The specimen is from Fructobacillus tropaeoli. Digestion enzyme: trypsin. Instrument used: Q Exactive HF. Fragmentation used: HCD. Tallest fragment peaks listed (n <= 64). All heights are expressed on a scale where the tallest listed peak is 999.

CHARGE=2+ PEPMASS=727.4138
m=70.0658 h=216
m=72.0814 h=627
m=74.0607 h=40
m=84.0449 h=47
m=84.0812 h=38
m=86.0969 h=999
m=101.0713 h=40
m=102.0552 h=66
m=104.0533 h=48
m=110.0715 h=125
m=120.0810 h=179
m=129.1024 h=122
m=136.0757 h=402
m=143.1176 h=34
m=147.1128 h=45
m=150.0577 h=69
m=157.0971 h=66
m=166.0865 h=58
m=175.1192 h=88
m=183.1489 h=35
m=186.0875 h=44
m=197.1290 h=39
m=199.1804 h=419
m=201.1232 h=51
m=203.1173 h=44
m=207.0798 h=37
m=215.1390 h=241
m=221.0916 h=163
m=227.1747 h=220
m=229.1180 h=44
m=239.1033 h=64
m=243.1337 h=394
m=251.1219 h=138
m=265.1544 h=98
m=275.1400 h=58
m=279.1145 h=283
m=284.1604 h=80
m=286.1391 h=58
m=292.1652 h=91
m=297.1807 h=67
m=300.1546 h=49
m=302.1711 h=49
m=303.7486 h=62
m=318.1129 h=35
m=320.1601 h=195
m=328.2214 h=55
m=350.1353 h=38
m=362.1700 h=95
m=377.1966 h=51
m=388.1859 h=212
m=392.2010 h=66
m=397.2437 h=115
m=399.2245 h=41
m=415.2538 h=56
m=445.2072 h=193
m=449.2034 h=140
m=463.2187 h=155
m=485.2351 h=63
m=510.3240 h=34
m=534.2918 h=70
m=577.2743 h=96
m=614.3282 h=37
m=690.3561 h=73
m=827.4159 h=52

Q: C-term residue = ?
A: That is arginine (R).

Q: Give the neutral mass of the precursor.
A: 1452.813 Da, where the mass equals 2 times (m/z − 1.00728).

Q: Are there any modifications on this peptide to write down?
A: No, nothing to report.

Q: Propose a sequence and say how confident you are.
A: LITSLVHLAEAMR
Confidence in the match: 0.99
Other candidates: none

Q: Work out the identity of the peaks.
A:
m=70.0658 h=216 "?"
m=72.0814 h=627 "imm V"
m=74.0607 h=40 "imm T"
m=84.0449 h=47 "imm E-H2O"
m=84.0812 h=38 "?"
m=86.0969 h=999 "imm L/I"
m=101.0713 h=40 "?"
m=102.0552 h=66 "imm E"
m=104.0533 h=48 "imm M"
m=110.0715 h=125 "imm H"
m=120.0810 h=179 "?"
m=129.1024 h=122 "?"
m=136.0757 h=402 "?"
m=143.1176 h=34 "?"
m=147.1128 h=45 "?"
m=150.0577 h=69 "?"
m=157.0971 h=66 "?"
m=166.0865 h=58 "?"
m=175.1192 h=88 "y1+"
m=183.1489 h=35 "?"
m=186.0875 h=44 "?"
m=197.1290 h=39 "?"
m=199.1804 h=419 "a2+"
m=201.1232 h=51 "?"
m=203.1173 h=44 "?"
m=207.0798 h=37 "?"
m=215.1390 h=241 "?"
m=221.0916 h=163 "?"
m=227.1747 h=220 "b2+"
m=229.1180 h=44 "?"
m=239.1033 h=64 "?"
m=243.1337 h=394 "?"
m=251.1219 h=138 "?"
m=265.1544 h=98 "?"
m=275.1400 h=58 "?"
m=279.1145 h=283 "?"
m=284.1604 h=80 "int. ITS-H2O"
m=286.1391 h=58 "?"
m=292.1652 h=91 "?"
m=297.1807 h=67 "?"
m=300.1546 h=49 "?"
m=302.1711 h=49 "int. ITS"
m=303.7486 h=62 "?"
m=318.1129 h=35 "?"
m=320.1601 h=195 "?"
m=328.2214 h=55 "b3+"
m=350.1353 h=38 "?"
m=362.1700 h=95 "?"
m=377.1966 h=51 "y3+"
m=388.1859 h=212 "?"
m=392.2010 h=66 "?"
m=397.2437 h=115 "b4-H2O+"
m=399.2245 h=41 "?"
m=415.2538 h=56 "b4+"
m=445.2072 h=193 "?"
m=449.2034 h=140 "?"
m=463.2187 h=155 "?"
m=485.2351 h=63 "?"
m=510.3240 h=34 "b5-H2O+"
m=534.2918 h=70 "?"
m=577.2743 h=96 "y5+"
m=614.3282 h=37 "y11++"
m=690.3561 h=73 "y6+"
m=827.4159 h=52 "y7+"

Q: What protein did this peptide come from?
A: 2-dehydropantoate 2-reductase (FTRO_0070590, A0A3F3H0X3), residues 300 to 312.

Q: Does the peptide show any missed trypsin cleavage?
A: No, none.

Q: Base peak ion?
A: m/z 86.0969 represents imm L/I, namely the immonium ion of leucine or isoleucine.

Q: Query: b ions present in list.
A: b2, b3 and b4.